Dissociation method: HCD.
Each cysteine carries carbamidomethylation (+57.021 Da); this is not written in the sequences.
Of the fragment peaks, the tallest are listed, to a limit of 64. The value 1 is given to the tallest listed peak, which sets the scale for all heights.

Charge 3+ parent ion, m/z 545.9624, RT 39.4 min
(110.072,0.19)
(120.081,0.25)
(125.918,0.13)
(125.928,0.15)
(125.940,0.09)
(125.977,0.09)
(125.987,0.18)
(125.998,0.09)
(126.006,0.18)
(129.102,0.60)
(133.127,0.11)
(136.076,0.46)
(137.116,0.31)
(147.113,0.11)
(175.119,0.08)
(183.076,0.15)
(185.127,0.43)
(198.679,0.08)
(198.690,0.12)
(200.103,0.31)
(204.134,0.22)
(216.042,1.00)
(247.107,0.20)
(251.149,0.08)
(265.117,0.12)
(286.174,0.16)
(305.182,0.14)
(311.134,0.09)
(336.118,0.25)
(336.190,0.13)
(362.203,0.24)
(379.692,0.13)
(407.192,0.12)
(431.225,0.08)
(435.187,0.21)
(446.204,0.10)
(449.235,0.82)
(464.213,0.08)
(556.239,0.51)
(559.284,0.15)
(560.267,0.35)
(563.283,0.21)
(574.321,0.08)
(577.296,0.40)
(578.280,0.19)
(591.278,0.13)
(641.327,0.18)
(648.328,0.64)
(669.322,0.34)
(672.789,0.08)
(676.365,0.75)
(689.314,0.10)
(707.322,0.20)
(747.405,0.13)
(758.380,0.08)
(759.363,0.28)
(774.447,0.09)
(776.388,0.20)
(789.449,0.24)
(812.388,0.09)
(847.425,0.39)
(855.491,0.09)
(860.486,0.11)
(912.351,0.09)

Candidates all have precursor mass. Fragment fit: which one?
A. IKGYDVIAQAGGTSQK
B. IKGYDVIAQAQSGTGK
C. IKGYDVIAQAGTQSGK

Result: B, IKGYDVIAQAQSGTGK.

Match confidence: firm
Explained peaks:
449.24 → y5
676.37 → b6
648.33 → y7
129.10 → y1-H2O
136.08 → imm Y
185.13 → int IA
577.30 → b5
847.43 → y9
560.27 → b5-NH3
200.10 → int AQ
759.36 → y8-NH3
336.12 → int GYD
362.20 → y4
789.45 → b7
204.13 → y2
435.19 → int GYDV
776.39 → y8
559.28 → b5-H2O
305.18 → y3
379.69 → y8-H2O++
147.11 → y1
860.49 → b8
431.23 → y5-H2O
758.38 → y8-H2O
464.21 → int KGYD